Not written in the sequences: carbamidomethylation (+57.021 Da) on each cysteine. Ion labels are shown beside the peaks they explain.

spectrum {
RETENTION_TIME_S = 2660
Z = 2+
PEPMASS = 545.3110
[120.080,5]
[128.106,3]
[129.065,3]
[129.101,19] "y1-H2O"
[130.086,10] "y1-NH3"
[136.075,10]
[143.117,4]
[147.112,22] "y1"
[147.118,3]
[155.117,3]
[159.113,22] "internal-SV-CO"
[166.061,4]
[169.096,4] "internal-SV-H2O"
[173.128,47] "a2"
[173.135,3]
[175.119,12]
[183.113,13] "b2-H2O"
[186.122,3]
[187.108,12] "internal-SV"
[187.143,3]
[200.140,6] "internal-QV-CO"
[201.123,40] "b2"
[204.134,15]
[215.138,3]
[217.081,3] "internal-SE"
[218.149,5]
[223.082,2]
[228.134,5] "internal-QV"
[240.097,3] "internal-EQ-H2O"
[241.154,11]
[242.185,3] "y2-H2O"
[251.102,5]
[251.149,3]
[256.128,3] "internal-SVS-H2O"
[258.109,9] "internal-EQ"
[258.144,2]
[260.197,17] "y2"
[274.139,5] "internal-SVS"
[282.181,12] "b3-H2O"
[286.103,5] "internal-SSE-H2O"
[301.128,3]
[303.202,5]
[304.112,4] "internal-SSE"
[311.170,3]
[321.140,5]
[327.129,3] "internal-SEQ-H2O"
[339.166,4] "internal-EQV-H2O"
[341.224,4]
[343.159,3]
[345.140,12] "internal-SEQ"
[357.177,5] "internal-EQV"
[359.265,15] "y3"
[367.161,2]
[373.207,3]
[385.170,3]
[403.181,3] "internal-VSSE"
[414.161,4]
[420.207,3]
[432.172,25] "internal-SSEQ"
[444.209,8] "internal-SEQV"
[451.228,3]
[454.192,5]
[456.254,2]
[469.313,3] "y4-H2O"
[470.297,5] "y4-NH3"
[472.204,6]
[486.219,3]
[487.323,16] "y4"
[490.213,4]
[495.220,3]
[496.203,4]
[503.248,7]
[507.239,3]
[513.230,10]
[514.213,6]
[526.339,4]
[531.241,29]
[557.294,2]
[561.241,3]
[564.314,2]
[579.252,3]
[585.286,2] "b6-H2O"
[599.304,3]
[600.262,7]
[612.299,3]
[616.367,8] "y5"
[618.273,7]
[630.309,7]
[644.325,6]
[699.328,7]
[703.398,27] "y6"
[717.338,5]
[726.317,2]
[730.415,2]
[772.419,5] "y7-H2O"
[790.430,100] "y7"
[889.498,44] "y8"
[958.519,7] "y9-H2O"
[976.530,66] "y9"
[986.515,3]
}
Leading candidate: ISVSSEQVLK (almost certain)
Molecular formula: C47H84N12O17
Mass error: -0.3 ppm
Cleavages seen: 9 of 9
From protein: Carbonic anhydrase 2 (CA2, P00918)
Location: 215-224
Neutral mass: 1088.607 Da
Residues whose order the peaks leave open: none

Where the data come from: Sampled organism(s): Homo sapiens. Sample conditions: clinical group: histologically normal; time: fetal; material: placenta; extract: basic reversed-phase peptide fractionation; method: basic reversed-phase fractionation, LTQ Orbitrap Elite; fraction: 03. Precursor fragmentation: HCD.